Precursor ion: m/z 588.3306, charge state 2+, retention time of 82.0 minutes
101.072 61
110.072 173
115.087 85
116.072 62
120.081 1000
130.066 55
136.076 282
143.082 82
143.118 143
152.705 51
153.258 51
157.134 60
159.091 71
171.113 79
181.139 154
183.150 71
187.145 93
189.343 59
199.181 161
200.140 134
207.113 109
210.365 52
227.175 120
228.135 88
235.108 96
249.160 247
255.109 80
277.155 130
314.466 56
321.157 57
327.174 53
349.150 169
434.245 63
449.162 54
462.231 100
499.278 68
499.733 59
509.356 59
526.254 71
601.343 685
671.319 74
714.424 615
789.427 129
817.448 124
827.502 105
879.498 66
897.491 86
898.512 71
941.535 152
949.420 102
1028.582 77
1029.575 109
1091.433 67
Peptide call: FSNLLGTVYR(+6.02)
Certainty: confident, 99%
Not ruled out: n/a
Formula: C48[13C]6H84N14O15
Intensity explained: 62%
Bonds covered: 6 of 9
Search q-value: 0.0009
From protein: Periodic tryptophan protein 2 homolog (PWP2, Q15269)
Location: 7-16
Species: Homo sapiens
Measured neutral mass: 1174.647 Da
Peaks accounted for:
181.14  y1
601.34  y5
714.42  y6
827.50  y7
941.54  y8
1028.58  y9
235.11  b2
349.15  b3
462.23  b4
327.17  y2-17
207.11  a2
321.16  a3
143.12  internal LG-28
171.11  internal LG
199.18  internal LL-28
200.14  internal NL-28
227.18  internal LL
228.14  internal NL
120.08  F immonium
136.08  Y immonium

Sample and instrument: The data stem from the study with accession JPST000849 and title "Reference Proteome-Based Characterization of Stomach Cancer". The biological source of the sample is Homo sapiens. Experimental condition: strain: SNU-1; material: cells; health: stomach cancer; fraction: fraction 7. The proteins underwent trypsin digestion. Acquisition details: instrument Q Exactive, fragmentation HCD.